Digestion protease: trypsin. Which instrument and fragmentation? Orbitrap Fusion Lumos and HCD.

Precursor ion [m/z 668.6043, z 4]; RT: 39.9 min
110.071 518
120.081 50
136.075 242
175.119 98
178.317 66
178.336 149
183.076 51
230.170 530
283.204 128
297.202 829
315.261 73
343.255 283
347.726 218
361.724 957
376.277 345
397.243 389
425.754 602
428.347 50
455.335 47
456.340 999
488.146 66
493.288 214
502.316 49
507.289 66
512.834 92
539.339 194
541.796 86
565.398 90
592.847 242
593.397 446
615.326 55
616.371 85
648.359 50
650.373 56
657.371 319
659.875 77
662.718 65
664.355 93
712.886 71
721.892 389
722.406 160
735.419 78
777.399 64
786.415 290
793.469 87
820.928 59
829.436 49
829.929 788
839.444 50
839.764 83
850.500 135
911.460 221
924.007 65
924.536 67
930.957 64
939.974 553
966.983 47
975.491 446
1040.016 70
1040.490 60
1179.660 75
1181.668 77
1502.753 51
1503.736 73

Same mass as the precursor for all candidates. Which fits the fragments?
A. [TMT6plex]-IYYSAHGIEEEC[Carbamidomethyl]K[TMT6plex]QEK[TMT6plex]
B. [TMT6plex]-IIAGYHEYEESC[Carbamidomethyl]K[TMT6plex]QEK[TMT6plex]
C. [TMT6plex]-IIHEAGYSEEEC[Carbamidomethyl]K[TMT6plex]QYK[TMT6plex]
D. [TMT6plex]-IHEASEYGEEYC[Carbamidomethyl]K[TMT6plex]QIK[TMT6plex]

The answer is C. The counts of b and y ions that match are 2 for A, 5 for B, 23 for C and 2 for D.

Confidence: 0.99
Peak labels:
* 110.071 = imm H
* 136.075 = imm Y
* 230.170 = tag ion
* 297.202 = b3^2
* 315.261 = a1
* 343.255 = b1
* 361.724 = b4^2
* 376.277 = y1
* 397.243 = b5^2
* 425.754 = b6^2
* 428.347 = a2
* 456.340 = b2
* 507.289 = b7^2
* 512.834 = y4^2
* 539.339 = y2
* 541.796 = b8-18^2
* 565.398 = a3
* 592.847 = y5^2
* 593.397 = b3
* 615.326 = b9^2
* 648.359 = y6-18^2
* 650.373 = y3-17
* 657.371 = y6^2
* 664.355 = precursor-17^4
* 712.886 = y7-18^2
* 721.892 = y7^2
* 777.399 = y8-18^2
* 786.415 = y8^2
* 793.469 = b5
* 820.928 = y9-18^2
* 829.929 = y9^2
* 850.500 = b6
* 911.460 = y10^2
* 930.957 = y11-18^2
* 939.974 = y11^2
* 966.983 = y12-17^2
* 975.491 = y12^2
* 1040.016 = y13^2